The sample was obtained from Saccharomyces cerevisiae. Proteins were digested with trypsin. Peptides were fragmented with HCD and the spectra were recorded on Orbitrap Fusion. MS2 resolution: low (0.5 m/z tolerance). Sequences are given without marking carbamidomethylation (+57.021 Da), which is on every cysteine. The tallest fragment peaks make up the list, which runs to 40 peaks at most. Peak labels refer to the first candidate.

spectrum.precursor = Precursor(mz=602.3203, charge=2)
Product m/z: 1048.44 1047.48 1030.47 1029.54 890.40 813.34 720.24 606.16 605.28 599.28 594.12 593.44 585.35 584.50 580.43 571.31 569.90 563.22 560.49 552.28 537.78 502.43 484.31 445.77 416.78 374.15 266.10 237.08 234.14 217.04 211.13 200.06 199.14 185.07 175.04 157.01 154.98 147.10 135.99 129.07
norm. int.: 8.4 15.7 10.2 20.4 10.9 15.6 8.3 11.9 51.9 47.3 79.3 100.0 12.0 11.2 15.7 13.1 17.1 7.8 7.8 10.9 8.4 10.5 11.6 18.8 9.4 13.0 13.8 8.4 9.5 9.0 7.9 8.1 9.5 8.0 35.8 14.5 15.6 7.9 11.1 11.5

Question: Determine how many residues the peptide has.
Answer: 10 residues long.

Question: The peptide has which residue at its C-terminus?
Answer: Arginine (R)

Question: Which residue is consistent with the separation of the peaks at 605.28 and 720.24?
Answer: The distance between the peaks is 114.96, which fits the residue mass of aspartate (D), 115.03.

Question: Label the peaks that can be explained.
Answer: 175.04 y1, 605.28 y5, 720.24 y6, 1047.48 y9, 484.31 b4, 599.28 b5, 813.34 b7, 1029.54 b9, 157.01 y1-H2O, 374.15 y3-NH3, 129.07 a1, 571.31 a5, 593.44 precursor-H2O++, 594.12 precursor-NH3++, 606.16 y5 13C, 1048.44 y9 13C

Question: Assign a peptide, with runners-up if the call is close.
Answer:
1. RVVEDTISER - 0.99

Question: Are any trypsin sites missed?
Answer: Yes, 1: after R1.

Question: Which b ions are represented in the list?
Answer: b4, b5, b7 and b9.

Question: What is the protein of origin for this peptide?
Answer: Ribosomal RNA-processing protein 14 (RRP14, P36080), residues 370 to 379.

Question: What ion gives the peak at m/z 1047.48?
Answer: Peak m/z 1047.48 -> y9: the last 9 residues (VVEDTISER), charge 1+.